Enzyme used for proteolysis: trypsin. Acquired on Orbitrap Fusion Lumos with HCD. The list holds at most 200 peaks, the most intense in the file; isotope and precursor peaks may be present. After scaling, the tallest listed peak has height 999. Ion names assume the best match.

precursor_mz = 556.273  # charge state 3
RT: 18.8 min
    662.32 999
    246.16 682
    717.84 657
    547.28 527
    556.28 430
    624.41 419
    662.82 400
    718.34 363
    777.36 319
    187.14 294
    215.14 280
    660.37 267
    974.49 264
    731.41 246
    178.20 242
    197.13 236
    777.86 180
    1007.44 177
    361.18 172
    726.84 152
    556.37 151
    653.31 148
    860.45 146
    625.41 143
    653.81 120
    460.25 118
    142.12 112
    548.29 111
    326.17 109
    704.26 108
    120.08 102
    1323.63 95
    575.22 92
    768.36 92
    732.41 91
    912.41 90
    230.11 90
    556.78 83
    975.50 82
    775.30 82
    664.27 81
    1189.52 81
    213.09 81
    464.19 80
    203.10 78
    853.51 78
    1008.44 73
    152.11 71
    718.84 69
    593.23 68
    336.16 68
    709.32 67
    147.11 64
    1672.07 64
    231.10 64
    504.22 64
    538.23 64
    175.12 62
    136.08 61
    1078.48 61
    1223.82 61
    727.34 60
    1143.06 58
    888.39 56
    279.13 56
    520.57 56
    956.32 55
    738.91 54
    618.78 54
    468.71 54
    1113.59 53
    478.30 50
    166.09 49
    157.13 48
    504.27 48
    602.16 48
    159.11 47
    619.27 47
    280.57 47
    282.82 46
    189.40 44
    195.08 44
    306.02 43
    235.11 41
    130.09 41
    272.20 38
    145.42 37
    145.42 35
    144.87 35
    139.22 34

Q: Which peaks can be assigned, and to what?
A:
175.12	y1
246.16	y2
361.18	y3
460.25	y4
547.28	y5
660.37	y6
731.41	y7
860.45	y8
974.49	y9
1323.63	y12
662.32	y12(2+)
726.84	y13(2+)
777.36	y14(2+)
215.14	b2
468.71	b8(2+)
1007.44	b9
504.22	b9(2+)
653.31	y12-H2O(2+)
717.84	y13-H2O(2+)
768.36	y14-H2O(2+)
197.13	b2-H2O
326.17	b3-H2O
187.14	a2
203.10	internal TE-CO
213.09	internal PD
231.10	internal TE
464.19	internal PDHN
593.23	internal PDHNE
664.27	internal PDHNEA
548.29	y5 isotope
662.82	y12(2+) isotope
718.34	y13-H2O(2+) isotope
718.84	y13-H2O(2+) 2nd isotope
727.34	y13(2+) isotope
732.41	y7 isotope
777.86	y14(2+) isotope
975.50	y9 isotope
1008.44	b9 isotope

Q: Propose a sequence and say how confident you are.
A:
* LTEPDHNEALSVDAR, 99%

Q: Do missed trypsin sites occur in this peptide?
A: None were missed.